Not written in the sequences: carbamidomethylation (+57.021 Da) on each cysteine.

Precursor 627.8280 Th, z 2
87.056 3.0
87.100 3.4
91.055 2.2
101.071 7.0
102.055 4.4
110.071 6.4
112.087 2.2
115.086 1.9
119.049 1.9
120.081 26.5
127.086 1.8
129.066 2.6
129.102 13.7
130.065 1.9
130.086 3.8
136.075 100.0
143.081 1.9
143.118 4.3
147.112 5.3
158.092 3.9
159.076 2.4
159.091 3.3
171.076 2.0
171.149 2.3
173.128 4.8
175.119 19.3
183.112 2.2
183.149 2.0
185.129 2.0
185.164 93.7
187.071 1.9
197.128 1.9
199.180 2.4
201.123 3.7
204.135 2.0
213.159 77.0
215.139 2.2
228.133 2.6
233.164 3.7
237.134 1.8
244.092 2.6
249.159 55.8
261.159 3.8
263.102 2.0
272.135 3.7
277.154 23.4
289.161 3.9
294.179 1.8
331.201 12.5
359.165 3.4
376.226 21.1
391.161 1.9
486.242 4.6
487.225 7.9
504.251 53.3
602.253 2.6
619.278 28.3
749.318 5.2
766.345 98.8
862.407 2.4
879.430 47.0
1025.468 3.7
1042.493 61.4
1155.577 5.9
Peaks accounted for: immonium Y 136.075, y6 766.345, a2 185.164, b2 213.159, y8 1042.493, internal LY-CO 249.159, y4 504.251, y7 879.430, y5 619.278, immonium F 120.081, internal LY 277.154, b3 376.226, y1 175.119, y4-NH3 487.225, immonium Q 101.071, y9 1155.577, y6-NH3 749.318, y4-H2O 486.242, y1-NH3 158.092, y2 289.161, internal IF 261.159, internal IF-CO 233.164, y2-NH3 272.135, y8-NH3 1025.468, y3-NH3 359.165, immonium N 87.056, internal DQ 244.092, y5-NH3 602.253, y7-NH3 862.407, immonium R-NH3 112.087, internal FD 263.102, internal FDQ 391.161
Proposed sequence: VLYIFDQSNR (99%)
Formula: C57H87N15O17; Calculated monoisotopic mass: 1253.6404 Da; Precursor error: +0.8 ppm; Matched intensity: 88%; Bond coverage: 8 of 9; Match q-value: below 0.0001; From protein: NADH dehydrogenase subunit 11 (nad11-b, F1DGQ3); Location: 101-110; Species: Phaeodactylum tricornutum; Precursor neutral mass: 1253.641 Da; Order not shown by the fragments: Q7-S8

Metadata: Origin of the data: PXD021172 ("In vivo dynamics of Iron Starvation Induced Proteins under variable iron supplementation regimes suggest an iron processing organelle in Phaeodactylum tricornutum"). Source organism: Phaeodactylum tricornutum. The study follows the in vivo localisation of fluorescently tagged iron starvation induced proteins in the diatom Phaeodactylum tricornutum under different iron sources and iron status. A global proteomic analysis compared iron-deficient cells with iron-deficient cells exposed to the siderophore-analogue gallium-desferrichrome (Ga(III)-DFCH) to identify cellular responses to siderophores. Sample details: material: cells. The proteins were cleaved with trypsin. Mass spectrometer: Q Exactive Plus.